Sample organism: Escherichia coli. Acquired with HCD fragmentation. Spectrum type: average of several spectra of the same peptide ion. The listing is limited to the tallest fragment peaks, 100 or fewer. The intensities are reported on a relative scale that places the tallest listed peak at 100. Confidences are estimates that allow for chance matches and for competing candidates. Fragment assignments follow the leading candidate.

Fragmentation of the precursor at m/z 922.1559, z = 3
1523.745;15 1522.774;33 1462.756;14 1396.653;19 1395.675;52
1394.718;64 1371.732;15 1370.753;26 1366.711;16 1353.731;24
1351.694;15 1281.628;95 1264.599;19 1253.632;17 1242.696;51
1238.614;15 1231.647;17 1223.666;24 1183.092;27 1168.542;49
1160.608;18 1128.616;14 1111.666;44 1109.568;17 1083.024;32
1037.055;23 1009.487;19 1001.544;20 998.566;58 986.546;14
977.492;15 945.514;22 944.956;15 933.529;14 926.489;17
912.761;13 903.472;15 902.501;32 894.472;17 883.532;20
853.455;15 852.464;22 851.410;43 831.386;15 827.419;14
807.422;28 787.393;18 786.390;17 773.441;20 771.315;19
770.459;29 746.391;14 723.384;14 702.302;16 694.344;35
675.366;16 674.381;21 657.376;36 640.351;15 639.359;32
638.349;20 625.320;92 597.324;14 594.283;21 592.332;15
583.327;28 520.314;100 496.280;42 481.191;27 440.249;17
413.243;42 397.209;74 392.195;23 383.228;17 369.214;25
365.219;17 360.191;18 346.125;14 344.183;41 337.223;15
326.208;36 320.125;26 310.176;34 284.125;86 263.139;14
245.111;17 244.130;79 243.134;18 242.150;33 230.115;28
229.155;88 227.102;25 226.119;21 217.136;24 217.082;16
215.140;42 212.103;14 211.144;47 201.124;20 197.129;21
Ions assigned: y(2) = 310.18, y(4) = 520.31, y(5) = 657.38, y(6) = 770.46, y(7) = 883.53, y(8) = 998.57, y(9) = 1111.67, y(10) = 1242.70, y(11) = 1370.75, b(2) = 320.13, b(6) = 851.41, b(9) = 1168.54, b(10) = 1281.63, b(11) = 1394.72, b(12) = 1522.77, b(13)++ = 827.42, y(5)-NH3 = 640.35, y(11)-NH3 = 1353.73, b(10)-NH3 = 1264.60, a(10) = 1253.63, a(11) = 1366.71
Proposed peptide: (carb)-EFFDLRPYGLIQMLDLLHPIYK - confident, 99%
Modified residues: carbamylation on the N-terminus
Matched intensity: 29%
Bond coverage: 13 of 21
Protein: S-adenosylmethionine synthase (metK, P0A817)